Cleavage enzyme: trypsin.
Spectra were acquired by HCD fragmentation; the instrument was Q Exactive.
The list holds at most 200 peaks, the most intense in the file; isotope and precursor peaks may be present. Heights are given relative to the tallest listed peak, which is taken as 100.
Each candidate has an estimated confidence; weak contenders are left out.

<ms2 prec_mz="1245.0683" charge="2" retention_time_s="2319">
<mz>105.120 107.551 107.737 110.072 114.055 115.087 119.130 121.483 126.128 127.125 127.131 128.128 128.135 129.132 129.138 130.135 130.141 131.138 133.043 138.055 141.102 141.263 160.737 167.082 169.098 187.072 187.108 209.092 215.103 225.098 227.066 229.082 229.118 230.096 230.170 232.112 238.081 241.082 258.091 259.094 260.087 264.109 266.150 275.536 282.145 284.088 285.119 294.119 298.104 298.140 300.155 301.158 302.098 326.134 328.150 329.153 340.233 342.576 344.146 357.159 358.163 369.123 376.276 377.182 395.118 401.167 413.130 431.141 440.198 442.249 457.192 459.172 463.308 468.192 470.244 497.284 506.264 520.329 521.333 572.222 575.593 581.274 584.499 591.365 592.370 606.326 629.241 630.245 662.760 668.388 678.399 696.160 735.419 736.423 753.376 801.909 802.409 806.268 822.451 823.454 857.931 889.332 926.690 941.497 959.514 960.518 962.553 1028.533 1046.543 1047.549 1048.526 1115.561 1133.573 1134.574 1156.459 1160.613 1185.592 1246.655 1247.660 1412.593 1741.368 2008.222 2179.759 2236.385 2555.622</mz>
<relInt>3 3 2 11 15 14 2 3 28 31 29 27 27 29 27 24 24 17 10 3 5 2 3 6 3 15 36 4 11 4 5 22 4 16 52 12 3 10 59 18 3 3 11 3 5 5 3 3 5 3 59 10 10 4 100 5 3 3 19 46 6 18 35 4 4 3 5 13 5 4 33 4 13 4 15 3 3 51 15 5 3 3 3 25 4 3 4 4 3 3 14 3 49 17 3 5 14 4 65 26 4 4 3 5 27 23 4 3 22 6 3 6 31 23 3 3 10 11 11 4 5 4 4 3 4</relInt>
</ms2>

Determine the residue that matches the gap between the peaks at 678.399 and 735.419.
For a gap of 57.020, the match is glycine (G), with residue mass 57.021.

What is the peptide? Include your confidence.
1. (ac)-ADVEDGEEPC(cam)VLSSHSGSAGSK(tmt)	near certain, 99%

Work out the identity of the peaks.
328.150 → b3
822.451 → y7
258.091 → internal PC(cam)
300.155 → a3
230.170 → whole tag
520.329 → y3
735.419 → y6
357.159 → internal PC(cam)V
187.108 → internal DV-28
376.276 → y1
457.192 → b4
127.125 → reporter ion
1133.573 → y10
129.132 → reporter ion
127.131 → reporter ion
126.128 → reporter ion
129.138 → reporter ion
959.514 → y8
128.128 → reporter ion
128.135 → reporter ion
823.454 → y7 iso1
591.365 → y4
130.135 → reporter ion
130.141 → reporter ion
1134.574 → y10 iso1
960.518 → y8 iso1
1046.543 → y9
229.082 → b2
344.146 → internal DVE
259.094 → internal EE
736.423 → y6 iso1
131.138 → reporter ion
230.096 → internal PC(cam)-28
114.055 → b1
521.333 → y3 iso1
187.072 → internal GE
470.244 → internal PC(cam)VL
678.399 → y5
463.308 → y2
431.141 → internal EDGE
110.072 → immonium H
215.103 → internal DV
301.158 → a3 iso1
241.082 → internal EE-18
133.043 → immonium C(cam)
302.098 → internal EDG
1115.561 → y10-18
1047.549 → y9 iso1
358.163 → internal PC(cam)V iso1
941.497 → y8-18
284.088 → internal EDG-18
329.153 → b3 iso1
801.909 → y14(2+)
572.222 → b5
592.370 → y4 iso1
629.241 → b6
225.098 → internal SH
459.172 → internal DVED
229.118 → internal VE
326.134 → internal DVE-18
1028.533 → y9-18
753.376 → y13(2+)
401.167 → internal VEDG

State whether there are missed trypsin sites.
No, none.